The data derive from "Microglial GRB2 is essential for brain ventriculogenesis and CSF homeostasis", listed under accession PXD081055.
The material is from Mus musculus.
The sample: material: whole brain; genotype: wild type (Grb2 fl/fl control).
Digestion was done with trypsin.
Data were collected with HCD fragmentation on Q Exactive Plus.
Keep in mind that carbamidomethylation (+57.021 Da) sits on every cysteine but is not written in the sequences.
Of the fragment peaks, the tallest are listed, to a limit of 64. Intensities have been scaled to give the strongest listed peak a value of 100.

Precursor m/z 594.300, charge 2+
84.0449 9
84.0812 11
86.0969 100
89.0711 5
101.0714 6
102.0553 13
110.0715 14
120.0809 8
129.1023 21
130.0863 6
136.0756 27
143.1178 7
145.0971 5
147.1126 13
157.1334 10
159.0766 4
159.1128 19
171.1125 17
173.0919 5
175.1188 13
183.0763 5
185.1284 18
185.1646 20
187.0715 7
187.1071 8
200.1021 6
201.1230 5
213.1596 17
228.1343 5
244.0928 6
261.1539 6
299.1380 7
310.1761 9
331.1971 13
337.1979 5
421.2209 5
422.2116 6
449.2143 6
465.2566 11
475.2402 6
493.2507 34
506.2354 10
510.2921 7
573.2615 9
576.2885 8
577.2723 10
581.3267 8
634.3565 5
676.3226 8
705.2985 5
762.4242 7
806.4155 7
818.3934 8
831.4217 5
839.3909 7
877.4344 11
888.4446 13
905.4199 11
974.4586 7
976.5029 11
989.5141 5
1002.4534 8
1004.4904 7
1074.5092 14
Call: LGEGSYATVYK - high
Modified residues: none
Molecular formula: C54H82N12O18
Theoretical neutral mass: 1186.5870 Da
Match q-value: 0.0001
From protein: Cyclin-dependent kinase 14 (Cdk14, O35495)
Location: 141-151
Species: Mus musculus
Precursor neutral mass: 1186.585 Da
What each peak is: y1 (147.1126), y2 (310.1761), y4 (510.2921), y5 (581.3267), y7 (831.4217), y8 (888.4446), y10 (1074.5092), b2 (171.1125), y1-H2O (129.1023), y1-NH3 (130.0863), a2 (143.1178), int GEG (244.0928), immonium E-H2O (84.0449), immonium K-NH3 (84.0812), immonium L/I (86.0969), immonium E (102.0553), immonium Y (136.0756)